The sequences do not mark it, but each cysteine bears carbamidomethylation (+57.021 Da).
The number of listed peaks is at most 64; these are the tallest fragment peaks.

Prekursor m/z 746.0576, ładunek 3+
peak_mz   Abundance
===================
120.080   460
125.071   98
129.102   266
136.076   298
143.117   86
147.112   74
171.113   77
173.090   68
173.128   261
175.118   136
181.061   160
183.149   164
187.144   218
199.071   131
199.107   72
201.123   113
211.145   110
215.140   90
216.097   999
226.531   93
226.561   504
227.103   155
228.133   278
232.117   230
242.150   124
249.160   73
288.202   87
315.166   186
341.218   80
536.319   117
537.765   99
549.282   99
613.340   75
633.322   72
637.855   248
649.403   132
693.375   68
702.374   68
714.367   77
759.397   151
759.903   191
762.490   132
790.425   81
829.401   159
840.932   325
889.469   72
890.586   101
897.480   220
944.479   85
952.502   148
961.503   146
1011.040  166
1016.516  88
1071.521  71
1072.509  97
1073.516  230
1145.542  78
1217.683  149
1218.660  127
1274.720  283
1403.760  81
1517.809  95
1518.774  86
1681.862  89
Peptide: SQVQLYNEGPDDKIITFLR (secure, 99%)
PTMs: none
Molecular formula: C100H158N26O32
Monoisotopic mass: 2235.1535 Da
Error: -1.2 ppm
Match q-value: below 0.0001
Protein: Glucose-6-phosphate isomerase (pgi, H9UDI4)
Location: 312-330
Explained peaks: 120.080 (F immonium) | 136.076 (Y immonium) | 175.118 (y1) | 187.144 (int(IT-28)) | 199.071 (b2-17) | 215.140 (int(IT)) | 216.097 (b2) | 228.133 (int(QV)) | 242.150 (int(QL)) | 288.202 (y2) | 315.166 (b3) | 341.218 (int(VQL)) | 536.319 (y4) | 637.855 (y11^2+) | 649.403 (y5) | 693.375 (y12-18^2+) | 702.374 (y12^2+) | 759.397 (y13^2+) | 759.903 (y13^2+ M+1) | 762.490 (y6) | 840.932 (y14^2+) | 890.586 (y7) | 897.480 (y15^2+) | 952.502 (y16-18^2+) | 961.503 (y16^2+) | 1011.040 (y17^2+) | 1217.683 (y10) | 1274.720 (y11) | 1403.760 (y12) | 1517.809 (y13)

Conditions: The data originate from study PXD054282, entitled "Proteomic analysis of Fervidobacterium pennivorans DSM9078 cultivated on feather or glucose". The sample originates from Fervidobacterium pennivorans DSM 9078. Recorded for this sample: strain: DSM 9078; genome: CP003260. Protease: trypsin. Instrument used: Orbitrap Exploris 480.